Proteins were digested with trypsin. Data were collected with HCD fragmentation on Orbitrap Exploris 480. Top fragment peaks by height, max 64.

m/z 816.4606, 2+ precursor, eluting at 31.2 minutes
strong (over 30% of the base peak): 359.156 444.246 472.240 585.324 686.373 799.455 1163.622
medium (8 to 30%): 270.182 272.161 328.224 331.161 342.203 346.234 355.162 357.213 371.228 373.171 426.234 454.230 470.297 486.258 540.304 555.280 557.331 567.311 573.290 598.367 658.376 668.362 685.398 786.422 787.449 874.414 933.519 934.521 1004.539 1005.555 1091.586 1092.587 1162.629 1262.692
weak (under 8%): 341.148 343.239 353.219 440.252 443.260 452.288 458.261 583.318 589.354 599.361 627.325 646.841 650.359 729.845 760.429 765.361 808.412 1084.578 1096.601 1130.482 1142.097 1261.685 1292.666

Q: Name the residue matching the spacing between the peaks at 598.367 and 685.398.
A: Here the gap is 87.031, a match for serine (S) with its residue mass of 87.032.

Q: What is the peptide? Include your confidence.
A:
1. TVAVVASAFTSPLVNR, high, 99%

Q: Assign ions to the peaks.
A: 272.161 b3, 353.219 b4-18, 371.228 b4, 452.288 b5-18, 458.261 y8-18(2+), 470.297 b5, 598.367 y5, 668.362 y6-17, 685.398 y6, 933.519 y8, 1004.539 y9, 1091.586 y10, 1162.629 y11, 1261.685 y12

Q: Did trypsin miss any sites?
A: No site was missed.